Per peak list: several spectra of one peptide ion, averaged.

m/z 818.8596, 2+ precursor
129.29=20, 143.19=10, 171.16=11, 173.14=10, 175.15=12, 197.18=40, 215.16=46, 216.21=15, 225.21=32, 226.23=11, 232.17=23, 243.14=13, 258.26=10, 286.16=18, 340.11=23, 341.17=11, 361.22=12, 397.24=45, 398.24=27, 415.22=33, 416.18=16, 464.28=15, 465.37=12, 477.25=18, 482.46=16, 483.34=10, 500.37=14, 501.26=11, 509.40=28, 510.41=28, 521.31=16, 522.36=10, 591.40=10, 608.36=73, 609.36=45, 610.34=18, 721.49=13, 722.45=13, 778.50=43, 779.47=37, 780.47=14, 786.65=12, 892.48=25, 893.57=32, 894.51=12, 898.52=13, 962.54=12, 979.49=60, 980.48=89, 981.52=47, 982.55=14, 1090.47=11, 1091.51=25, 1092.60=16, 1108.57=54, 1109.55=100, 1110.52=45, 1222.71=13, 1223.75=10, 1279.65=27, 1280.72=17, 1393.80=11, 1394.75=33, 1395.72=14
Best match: EIDGLESN[Deamidated]GISC[Carbamidomethyl]EGR - 99%
Modifications: deamidation on N8 and carbamidomethylation on C12; Formula: C64H105N19O29S; Monoisotopic mass: 1635.7046 Da; Residues whose order the peaks leave open: E1-I2
Annotated peaks:
| m/z | ion |
|---|---|
| 1109.55 | y10 |
| 980.48 | y9 |
| 608.36 | y5 |
| 981.52 | y9 isotope |
| 215.16 | a2 |
| 397.24 | b4-H2O |
| 1110.52 | y10 isotope |
| 778.50 | y7 |
| 1394.75 | y13 |
| 415.22 | b4 |
| 893.57 | y8 |
| 225.21 | b2-H2O |
| 510.41 | b5-H2O |
| 1279.65 | y12 |
| 1091.51 | y10-H2O |
| 232.17 | y2 |
| 1280.72 | y12 isotope |
| 521.31 | y4 |
| 1092.60 | y10-H2O isotope |
| 1395.72 | y13 isotope |
| 500.37 | a5 |
| 898.52 | b9-H2O |
| 1222.71 | y11 |
| 721.49 | y6 |
| 243.14 | b2 |
| 175.15 | y1 |
| 361.22 | y3 |
| 894.51 | y8 isotope |
| 591.40 | y5-NH3 |
| 1223.75 | y11 isotope |

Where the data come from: The sample was taken from Zea mays. Dissociation method: HCD. Low-resolution MS/MS; allow 0.5 m/z on fragment masses.